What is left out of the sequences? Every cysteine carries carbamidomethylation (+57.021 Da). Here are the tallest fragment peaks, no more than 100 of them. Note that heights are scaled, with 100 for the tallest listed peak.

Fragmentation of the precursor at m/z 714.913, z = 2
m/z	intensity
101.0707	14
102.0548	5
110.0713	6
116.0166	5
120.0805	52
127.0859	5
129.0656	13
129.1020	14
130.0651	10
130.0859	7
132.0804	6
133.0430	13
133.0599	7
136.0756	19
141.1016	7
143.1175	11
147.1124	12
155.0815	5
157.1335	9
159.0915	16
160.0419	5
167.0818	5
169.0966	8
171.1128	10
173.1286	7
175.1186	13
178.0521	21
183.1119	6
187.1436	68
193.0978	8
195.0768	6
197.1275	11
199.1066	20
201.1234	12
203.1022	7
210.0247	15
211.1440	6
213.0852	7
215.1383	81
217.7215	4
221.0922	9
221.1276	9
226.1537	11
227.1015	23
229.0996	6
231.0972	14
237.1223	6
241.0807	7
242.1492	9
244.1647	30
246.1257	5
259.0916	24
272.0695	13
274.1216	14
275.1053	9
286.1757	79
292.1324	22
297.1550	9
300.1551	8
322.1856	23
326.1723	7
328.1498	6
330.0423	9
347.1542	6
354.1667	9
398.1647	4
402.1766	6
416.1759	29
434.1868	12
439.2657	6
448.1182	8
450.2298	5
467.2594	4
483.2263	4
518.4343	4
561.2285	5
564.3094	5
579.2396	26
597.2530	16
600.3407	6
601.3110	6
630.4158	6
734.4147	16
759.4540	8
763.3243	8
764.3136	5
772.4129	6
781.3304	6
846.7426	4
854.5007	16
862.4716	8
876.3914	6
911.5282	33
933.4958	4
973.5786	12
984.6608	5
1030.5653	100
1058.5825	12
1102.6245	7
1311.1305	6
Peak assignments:
175.12: y(1) +R
322.19: y(2) +F
564.31: y(4) +IE
734.41: y(6) +GL
862.47: y(7) +Q
467.26: y(8)^2 +A
1030.57: y(9) +P
215.14: b(2) +TI
286.18: b(3) +A
197.13: b(2)-H2O
187.14: a(2)
297.16: internal PAQ
101.07: imm(Q)
102.05: imm(E)
120.08: imm(F)
Assignment: TIALPAQGLIEFR
Posterior probability: 0.99
PTMs: none
Calculated monoisotopic mass: 1427.8136 Da
Matched intensity: 36%
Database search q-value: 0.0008
Observed mass: 1427.811 Da

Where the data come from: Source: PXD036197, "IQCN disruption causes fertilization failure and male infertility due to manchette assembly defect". Taxonomy: Mus musculus. Recorded for this sample: strain: C57BL/6J; material: testis; time: 8 weeks of age; extract: calmodulin immunoprecipitation eluate. Proteins were cut into peptides with trypsin. For these measurements the instrument was Q Exactive HF. Fragment m/z values are singly charged equivalents where a charge could be assigned, and as recorded otherwise.